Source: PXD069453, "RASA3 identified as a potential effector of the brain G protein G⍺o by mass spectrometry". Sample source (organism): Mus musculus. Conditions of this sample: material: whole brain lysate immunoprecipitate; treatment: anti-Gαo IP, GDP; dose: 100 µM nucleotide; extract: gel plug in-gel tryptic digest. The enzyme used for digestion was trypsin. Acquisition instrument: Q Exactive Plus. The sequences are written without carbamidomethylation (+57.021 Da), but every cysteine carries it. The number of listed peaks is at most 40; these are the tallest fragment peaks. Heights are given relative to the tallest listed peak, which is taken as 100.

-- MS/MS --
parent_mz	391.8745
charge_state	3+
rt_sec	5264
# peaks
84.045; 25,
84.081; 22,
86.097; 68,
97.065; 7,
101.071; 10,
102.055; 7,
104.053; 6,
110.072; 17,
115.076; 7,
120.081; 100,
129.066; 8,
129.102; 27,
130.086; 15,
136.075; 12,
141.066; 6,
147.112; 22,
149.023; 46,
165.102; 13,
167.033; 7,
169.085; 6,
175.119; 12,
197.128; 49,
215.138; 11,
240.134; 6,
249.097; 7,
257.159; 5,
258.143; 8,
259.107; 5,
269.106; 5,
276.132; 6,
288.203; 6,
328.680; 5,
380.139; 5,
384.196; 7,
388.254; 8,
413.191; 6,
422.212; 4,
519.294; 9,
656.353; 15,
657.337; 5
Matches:
* ELFQHMLQK | 99%
PTMs: none
Elemental formula: C53H84N14O14S
Monoisotopic mass: 1172.6012 Da
Intensity explained: 66%
Protein's organism: Mus musculus
Measured neutral mass: 1172.602 Da
Order not fixed by the main ion series: E1-Q4, L7-Q8
Fragment matches: 147.112 -> y1, 388.254 -> y3, 519.294 -> y4, 656.353 -> y5, 328.680 -> y5++, 129.102 -> y1-H2O, 130.086 -> y1-NH3, 257.159 -> y2-H2O, 258.143 -> y2-NH3, 384.196 -> y6-NH3++, 102.055 -> a1, 215.138 -> a2, 269.106 -> int(HM), 276.132 -> int(FQ), 413.191 -> int(FQH), 84.045 -> imm. E-H2O, 84.081 -> imm. K-NH3, 86.097 -> imm. L/I, 101.071 -> imm. Q, 104.053 -> imm. M, 110.072 -> imm. H, 120.081 -> imm. F